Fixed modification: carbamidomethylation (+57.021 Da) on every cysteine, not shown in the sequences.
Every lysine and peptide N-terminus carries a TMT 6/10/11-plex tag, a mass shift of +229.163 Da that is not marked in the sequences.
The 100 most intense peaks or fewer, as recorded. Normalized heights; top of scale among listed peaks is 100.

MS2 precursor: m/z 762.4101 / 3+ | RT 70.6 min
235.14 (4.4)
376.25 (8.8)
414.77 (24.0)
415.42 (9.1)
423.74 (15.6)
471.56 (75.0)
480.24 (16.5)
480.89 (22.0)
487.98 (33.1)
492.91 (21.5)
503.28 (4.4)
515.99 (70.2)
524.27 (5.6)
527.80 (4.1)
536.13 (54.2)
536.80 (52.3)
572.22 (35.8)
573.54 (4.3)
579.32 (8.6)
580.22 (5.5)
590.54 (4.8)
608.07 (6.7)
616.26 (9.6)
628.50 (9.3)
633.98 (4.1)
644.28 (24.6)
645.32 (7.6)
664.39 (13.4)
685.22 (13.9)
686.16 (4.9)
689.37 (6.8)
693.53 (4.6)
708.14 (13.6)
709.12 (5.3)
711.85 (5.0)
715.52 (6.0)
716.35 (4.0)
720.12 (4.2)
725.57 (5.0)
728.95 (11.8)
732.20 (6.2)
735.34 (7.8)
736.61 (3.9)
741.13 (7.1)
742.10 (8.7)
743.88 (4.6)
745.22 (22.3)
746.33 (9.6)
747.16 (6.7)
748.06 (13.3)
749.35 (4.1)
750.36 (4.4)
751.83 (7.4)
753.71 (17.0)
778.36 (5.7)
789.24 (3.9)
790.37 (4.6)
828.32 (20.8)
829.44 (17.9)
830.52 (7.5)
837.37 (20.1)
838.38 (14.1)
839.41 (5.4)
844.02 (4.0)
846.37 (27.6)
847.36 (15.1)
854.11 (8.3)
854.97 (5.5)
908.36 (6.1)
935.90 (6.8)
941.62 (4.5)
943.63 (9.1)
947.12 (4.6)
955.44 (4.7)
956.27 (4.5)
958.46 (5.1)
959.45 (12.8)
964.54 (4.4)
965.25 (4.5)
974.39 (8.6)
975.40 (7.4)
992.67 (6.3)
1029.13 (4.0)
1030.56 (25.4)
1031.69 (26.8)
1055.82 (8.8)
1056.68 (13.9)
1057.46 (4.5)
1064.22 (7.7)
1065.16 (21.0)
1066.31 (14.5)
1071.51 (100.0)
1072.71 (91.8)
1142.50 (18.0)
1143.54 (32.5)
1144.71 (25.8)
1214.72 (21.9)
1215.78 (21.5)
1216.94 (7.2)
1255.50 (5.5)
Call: CLLETLALAPHEEYIQR
Match confidence: almost certain
Modifications: only the fixed ones; Mass error: -0.2 ppm; Intensity explained: 42%; Bonds covered: 11 of 16; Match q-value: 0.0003; Organism: Homo sapiens; Residues whose order the peaks leave open: C1-L2, Y14-R17
Fragment assignments:
480.89 y12+++
487.98 y7++
503.28 b2
515.99 b7++
536.13 y8++
572.22 b8++ or y9++
579.32 y4
616.26 b3
628.50 y10++
745.22 b4
746.33 b4 isotope
828.32 b5-H2O
837.37 y6
846.37 b5
847.36 b5 isotope
854.11 b13++
959.45 b6
974.39 y7
1030.56 b7
1071.51 y8
1142.50 y9
1143.54 b8
1144.71 b8 isotope
1214.72 b9

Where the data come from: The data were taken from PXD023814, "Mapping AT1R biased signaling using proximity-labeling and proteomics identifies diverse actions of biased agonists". Organism of origin: Homo sapiens. Recorded for this sample: material: cells (streptavidin-enriched proximity-labeled proteins); genotype: doxycycline-inducible AT1R-APEX overexpression; extract: biotin-streptavidin enrichment; method: TMT multiplexed labeling, Orbitrap. Enzymatic digestion was performed using trypsin. For these spectra the fragmentation method was CID. MS2 resolution: low (0.5 m/z tolerance).